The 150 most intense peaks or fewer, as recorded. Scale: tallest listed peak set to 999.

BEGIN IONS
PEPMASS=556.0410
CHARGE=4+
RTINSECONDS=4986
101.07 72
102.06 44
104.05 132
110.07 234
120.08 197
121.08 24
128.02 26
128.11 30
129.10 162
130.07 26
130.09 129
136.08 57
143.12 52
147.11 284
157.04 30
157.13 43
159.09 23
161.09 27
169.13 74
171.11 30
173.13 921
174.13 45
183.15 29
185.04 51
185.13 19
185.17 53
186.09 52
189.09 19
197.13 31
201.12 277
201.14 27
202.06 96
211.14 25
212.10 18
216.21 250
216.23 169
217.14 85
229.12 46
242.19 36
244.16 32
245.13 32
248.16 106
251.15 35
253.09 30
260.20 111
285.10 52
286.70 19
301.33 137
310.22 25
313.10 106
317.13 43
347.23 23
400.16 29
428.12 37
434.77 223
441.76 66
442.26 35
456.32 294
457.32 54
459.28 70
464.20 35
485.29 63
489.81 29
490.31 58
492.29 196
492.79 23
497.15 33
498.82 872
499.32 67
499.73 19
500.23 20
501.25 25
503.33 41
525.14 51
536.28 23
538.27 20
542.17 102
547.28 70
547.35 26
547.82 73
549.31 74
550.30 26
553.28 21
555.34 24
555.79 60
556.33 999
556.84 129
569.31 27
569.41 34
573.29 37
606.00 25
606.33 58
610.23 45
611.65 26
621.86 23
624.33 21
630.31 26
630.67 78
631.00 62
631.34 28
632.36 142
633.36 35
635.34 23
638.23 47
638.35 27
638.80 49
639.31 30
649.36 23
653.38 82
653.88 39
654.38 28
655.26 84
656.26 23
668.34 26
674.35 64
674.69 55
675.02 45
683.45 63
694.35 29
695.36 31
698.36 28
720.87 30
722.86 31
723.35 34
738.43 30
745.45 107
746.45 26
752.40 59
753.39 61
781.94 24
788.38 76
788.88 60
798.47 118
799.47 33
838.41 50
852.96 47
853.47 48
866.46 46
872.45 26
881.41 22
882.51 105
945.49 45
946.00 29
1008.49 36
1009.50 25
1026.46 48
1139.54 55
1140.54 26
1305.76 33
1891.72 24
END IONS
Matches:
- SIMGQFDHPNVIHLEGVVTK (confident)
Modified residues: none | Mass error: -0.6 ppm | Backbone bonds with an ion: 13 of 19 | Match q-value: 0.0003 | Measured neutral mass: 2220.135 Da | Cleavage: one end was not made by the enzyme
Assigned peaks: imm. Q = 101.07; imm. E = 102.06; imm. M = 104.05; imm. H = 110.07; imm. F = 120.08; imm. F 13C = 121.08; y1-H2O = 129.10; y1-NH3 = 130.09; y1 = 147.11; a2 = 173.13; a2 13C = 174.13; b2 = 201.12; y2 = 248.16; internal MGQ = 317.13; y3 = 347.23; internal FDH = 400.16; y8++ = 441.76; y8++ 13C = 442.26; internal MGQF = 464.20; b5-NH3 = 500.23; y5 = 503.33; y10++ = 547.82; y16+++ = 611.65; y17+++ = 630.67; y17+++ 13C = 631.00; y17+++ 13C2 = 631.34; y6 = 632.36; y6 13C = 633.36; y12++ = 653.38; y12++ 13C = 653.88; y18+++ = 674.35; y18+++ 13C = 674.69; y18+++ 13C2 = 675.02; y7 = 745.45; y7 13C = 746.45; y15++ = 852.96; y15++ 13C = 853.47; y8 = 882.51; y17++ = 945.49; y17++ 13C = 946.00; y12 = 1305.76

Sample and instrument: Organism(s): Mus musculus. Brain regions lysed in SDS; MED FASP digestion with LysC then trypsin without cysteine alkylation; LC-MS/MS on Q Exactive HF; MaxQuant analysis with total protein approach quantification. The sample: strain: C57BL/10J; extract: SDS lysate, MED FASP LysC and trypsin digest. The proteins underwent trypsin digestion. Mass spectrometer: Q Exactive HF. Fragmentation method: HCD.